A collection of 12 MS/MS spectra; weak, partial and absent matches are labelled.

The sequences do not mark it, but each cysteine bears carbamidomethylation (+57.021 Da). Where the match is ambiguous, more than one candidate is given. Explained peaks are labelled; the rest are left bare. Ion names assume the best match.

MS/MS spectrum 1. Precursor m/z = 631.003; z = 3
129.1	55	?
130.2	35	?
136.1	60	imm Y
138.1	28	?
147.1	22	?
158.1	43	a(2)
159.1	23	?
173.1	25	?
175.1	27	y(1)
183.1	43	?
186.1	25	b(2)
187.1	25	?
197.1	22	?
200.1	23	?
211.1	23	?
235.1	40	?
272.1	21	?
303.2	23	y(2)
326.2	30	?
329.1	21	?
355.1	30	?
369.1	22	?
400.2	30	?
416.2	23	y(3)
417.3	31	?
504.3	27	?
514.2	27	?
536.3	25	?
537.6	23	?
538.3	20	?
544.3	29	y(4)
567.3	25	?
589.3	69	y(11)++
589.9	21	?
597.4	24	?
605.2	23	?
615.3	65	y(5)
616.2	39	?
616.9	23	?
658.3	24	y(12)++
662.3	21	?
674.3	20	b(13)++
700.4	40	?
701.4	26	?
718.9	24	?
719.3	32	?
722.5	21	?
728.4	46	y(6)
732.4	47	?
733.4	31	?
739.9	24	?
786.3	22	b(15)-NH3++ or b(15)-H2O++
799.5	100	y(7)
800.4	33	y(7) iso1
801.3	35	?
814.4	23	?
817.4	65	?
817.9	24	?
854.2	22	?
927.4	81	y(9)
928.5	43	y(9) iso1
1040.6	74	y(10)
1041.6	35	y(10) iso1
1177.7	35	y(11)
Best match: NAEVYHHLGAALAQLQR, probability 99%
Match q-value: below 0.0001

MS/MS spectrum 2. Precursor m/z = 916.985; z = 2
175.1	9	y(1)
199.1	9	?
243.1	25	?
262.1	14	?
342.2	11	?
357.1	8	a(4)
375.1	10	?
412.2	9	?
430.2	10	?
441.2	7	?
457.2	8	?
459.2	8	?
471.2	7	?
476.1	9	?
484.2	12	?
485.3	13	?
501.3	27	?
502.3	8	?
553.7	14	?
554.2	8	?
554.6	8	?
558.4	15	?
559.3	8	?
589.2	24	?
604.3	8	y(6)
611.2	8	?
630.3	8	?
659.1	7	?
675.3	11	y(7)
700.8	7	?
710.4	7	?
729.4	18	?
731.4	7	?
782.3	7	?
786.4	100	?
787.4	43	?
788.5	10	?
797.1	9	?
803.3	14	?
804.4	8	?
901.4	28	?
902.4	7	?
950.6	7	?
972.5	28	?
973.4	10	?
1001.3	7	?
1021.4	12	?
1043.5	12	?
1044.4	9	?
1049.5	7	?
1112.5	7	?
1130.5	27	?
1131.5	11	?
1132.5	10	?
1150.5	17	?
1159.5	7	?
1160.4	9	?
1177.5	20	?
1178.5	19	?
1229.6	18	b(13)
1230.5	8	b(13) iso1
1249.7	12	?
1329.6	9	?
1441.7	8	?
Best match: GAKKGTPFAAQTAAESAAR, probability 65%; QVTGDNSKAKVSEQVSR, probability 5%; something unlisted, probability 30%
More than one peptide fits the precursor and some of the fragments.

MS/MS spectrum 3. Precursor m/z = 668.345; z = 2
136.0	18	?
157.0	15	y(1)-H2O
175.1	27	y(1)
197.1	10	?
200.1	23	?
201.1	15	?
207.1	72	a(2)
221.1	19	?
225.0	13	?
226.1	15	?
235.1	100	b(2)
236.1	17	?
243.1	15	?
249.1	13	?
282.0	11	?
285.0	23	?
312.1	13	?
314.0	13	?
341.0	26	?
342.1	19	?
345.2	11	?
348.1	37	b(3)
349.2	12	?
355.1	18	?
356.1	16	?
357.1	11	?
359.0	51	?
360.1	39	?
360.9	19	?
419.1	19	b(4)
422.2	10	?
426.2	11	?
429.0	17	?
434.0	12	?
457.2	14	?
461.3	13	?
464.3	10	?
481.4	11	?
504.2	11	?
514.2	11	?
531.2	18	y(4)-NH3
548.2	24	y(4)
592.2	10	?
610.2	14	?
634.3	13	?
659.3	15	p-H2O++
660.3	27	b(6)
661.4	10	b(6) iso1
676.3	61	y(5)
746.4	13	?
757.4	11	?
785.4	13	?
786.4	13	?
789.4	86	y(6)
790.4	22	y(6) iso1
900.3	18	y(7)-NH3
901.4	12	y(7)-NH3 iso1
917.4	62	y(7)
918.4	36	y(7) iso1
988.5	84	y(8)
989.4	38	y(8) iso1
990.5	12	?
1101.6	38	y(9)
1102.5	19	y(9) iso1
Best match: SFLAQLQNQMR, probability 99%
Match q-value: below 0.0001

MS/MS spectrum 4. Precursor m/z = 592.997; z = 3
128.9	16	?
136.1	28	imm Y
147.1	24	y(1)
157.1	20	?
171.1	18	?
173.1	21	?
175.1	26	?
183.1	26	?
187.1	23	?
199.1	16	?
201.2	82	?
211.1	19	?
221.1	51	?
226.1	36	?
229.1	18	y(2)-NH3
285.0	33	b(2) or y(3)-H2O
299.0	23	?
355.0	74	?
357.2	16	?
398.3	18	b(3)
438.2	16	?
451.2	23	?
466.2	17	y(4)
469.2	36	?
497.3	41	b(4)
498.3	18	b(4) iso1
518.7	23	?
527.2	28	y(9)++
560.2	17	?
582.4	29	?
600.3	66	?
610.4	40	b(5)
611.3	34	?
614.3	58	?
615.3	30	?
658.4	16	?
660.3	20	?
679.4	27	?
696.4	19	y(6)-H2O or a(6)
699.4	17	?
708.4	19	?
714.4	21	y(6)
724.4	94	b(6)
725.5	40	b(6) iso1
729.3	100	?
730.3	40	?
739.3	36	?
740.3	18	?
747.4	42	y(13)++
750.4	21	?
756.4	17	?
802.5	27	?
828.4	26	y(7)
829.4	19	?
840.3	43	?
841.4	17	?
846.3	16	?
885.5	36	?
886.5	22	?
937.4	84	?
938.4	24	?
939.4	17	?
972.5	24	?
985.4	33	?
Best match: RQIVLNPQNTFYGVK, probability 99%
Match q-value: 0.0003

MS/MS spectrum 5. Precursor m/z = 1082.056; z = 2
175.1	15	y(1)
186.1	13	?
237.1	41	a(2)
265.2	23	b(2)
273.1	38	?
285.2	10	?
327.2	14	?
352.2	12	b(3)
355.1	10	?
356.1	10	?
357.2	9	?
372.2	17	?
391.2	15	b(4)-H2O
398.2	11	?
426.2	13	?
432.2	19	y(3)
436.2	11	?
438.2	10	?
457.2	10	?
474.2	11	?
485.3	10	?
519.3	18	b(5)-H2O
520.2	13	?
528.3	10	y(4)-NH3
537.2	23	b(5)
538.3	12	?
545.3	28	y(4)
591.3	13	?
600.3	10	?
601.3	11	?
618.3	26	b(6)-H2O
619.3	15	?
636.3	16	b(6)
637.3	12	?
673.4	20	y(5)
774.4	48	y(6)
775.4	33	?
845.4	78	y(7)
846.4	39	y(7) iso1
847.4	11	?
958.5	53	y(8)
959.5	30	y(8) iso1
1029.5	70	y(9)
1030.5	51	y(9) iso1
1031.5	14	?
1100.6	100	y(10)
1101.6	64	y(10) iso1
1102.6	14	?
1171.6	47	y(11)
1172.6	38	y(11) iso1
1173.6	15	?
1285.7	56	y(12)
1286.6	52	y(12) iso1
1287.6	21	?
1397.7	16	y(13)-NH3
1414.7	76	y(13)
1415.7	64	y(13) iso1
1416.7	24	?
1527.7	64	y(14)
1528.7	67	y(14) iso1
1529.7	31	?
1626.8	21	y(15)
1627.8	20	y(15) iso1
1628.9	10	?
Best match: TYSGQVIENAAALATQLQER, probability 99%
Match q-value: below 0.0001

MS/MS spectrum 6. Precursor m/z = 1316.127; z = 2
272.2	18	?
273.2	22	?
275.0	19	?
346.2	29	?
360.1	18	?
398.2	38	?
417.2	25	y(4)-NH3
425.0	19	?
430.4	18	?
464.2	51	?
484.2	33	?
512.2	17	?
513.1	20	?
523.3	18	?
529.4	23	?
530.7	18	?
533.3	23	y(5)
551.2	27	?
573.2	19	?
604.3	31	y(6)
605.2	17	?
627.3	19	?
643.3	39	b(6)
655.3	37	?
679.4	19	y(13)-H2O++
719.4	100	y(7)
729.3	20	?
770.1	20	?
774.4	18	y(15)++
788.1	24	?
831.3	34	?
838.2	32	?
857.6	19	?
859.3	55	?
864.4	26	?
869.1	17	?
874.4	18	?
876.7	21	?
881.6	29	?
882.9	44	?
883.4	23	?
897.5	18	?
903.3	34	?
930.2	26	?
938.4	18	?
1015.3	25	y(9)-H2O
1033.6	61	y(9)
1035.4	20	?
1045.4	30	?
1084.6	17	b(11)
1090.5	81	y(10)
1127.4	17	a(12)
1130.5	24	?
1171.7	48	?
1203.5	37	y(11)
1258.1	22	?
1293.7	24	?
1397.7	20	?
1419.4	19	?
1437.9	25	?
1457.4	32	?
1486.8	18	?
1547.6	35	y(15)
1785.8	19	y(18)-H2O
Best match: AILCNAGQANAATGDLGWQDAVESAK, probability 90%
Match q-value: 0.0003

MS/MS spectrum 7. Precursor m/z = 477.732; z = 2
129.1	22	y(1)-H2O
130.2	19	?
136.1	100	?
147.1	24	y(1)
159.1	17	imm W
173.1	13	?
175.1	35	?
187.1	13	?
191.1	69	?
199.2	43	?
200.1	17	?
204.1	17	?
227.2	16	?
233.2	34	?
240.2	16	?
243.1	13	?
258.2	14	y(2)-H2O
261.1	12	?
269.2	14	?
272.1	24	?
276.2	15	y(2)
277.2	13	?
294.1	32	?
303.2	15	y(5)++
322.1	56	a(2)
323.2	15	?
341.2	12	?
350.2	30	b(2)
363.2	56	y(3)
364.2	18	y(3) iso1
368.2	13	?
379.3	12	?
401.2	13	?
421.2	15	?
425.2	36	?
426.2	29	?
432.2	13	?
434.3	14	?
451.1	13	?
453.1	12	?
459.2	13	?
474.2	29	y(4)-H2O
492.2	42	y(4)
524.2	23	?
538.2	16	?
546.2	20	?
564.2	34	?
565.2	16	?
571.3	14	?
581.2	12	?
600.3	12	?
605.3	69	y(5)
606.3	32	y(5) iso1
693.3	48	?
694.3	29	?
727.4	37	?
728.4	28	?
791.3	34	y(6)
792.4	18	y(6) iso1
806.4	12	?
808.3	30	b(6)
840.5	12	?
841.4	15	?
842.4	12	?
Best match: YWIESEK, probability 99%
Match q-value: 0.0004

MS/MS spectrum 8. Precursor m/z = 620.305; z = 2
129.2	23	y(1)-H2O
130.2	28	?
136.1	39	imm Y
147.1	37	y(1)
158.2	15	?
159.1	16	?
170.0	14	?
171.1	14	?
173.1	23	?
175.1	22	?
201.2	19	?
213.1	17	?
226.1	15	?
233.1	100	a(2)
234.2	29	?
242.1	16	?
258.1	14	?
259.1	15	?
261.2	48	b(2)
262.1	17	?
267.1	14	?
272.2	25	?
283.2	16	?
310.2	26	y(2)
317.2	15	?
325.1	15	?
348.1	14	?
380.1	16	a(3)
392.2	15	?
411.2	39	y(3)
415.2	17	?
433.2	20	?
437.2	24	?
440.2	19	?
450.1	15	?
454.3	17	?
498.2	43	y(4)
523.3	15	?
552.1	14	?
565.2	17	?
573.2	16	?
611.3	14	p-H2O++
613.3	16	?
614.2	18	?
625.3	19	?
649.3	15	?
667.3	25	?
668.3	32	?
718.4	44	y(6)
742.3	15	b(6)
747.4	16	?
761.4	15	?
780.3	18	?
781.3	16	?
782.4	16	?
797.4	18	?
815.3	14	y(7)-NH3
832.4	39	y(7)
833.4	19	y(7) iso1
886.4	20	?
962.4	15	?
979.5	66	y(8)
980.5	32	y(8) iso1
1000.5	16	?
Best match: IFFNGYSTYK, probability 99%
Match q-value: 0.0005

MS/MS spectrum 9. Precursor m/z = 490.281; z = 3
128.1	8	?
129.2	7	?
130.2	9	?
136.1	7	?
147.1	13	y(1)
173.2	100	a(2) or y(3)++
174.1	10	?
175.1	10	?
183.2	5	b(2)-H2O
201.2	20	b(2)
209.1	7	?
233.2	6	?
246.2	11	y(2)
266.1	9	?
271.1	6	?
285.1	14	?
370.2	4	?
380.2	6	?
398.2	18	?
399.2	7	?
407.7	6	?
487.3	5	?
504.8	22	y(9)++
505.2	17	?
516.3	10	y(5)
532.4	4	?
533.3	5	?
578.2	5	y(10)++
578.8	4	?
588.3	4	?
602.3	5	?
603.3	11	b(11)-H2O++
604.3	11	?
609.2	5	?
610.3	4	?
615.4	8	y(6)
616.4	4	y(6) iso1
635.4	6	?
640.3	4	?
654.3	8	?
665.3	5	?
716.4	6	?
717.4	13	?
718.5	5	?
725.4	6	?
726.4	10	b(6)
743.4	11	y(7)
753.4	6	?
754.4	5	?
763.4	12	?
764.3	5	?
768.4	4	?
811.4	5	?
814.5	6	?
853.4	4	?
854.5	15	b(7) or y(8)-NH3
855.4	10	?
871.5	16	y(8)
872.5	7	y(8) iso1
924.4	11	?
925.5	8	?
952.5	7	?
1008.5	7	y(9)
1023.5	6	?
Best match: SILFHQQVGNVVK, probability 99%
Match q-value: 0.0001

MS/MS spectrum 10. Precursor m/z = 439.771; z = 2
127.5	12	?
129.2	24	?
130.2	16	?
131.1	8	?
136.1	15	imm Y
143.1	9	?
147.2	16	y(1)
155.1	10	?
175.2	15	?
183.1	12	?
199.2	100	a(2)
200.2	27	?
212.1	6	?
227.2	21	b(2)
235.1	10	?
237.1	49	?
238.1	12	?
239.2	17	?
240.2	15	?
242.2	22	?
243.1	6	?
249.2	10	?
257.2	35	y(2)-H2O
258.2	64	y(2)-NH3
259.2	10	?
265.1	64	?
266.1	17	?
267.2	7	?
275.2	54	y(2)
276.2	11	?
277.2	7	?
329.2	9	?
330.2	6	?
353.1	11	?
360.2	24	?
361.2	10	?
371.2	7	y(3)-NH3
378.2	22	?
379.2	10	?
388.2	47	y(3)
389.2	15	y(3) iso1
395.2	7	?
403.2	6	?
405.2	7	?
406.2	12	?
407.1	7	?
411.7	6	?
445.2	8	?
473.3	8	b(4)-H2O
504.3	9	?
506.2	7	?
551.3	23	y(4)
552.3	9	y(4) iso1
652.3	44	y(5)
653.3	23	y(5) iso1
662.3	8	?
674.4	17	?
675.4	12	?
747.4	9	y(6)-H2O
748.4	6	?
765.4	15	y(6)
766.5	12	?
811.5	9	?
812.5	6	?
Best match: LLTYIQK, probability 99%
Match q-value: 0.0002

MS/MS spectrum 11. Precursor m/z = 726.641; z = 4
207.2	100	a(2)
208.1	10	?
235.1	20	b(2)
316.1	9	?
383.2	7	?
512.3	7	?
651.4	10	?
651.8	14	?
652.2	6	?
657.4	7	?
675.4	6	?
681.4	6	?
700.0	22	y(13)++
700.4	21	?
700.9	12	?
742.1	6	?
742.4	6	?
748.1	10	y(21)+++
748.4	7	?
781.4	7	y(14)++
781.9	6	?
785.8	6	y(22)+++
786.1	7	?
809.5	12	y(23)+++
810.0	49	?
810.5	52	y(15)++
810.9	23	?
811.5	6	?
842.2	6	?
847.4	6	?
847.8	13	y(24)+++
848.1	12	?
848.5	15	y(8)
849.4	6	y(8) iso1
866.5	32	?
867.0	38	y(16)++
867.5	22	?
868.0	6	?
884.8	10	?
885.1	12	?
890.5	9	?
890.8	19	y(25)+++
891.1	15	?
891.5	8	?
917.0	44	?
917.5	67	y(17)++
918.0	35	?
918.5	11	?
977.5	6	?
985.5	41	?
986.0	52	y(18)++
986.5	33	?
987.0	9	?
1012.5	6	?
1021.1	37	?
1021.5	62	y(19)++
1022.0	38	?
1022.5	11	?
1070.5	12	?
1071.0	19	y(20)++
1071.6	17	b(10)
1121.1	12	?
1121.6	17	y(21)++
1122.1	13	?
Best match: SFEDALTVAHTIGYPVVVRPSYVLGGR, probability 99%
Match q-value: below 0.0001

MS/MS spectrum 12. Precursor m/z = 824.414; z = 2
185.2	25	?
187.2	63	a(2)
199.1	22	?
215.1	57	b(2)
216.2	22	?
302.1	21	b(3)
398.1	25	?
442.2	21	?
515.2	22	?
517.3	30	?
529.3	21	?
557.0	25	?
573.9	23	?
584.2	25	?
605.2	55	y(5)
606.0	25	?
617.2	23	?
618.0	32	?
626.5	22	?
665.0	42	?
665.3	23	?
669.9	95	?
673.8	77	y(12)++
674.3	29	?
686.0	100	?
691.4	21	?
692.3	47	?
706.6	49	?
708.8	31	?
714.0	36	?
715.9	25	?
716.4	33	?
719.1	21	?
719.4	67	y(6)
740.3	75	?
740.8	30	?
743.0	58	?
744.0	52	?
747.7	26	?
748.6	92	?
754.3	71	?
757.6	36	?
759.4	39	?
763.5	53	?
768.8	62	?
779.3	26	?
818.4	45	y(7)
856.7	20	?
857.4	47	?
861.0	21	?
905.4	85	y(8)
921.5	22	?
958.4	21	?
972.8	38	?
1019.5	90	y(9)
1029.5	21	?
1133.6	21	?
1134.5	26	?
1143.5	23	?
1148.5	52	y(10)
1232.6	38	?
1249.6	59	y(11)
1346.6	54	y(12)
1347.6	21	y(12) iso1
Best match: TLSPTENSVNSETLR, probability 99%
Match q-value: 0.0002

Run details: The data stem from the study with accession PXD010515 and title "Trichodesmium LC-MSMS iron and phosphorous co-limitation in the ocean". Sample: Trichodesmium erythraeum IMS101. Digestion protease: trypsin. The instrument in this experiment was Orbitrap Fusion. Low-resolution MS/MS; allow 0.5 m/z on fragment masses.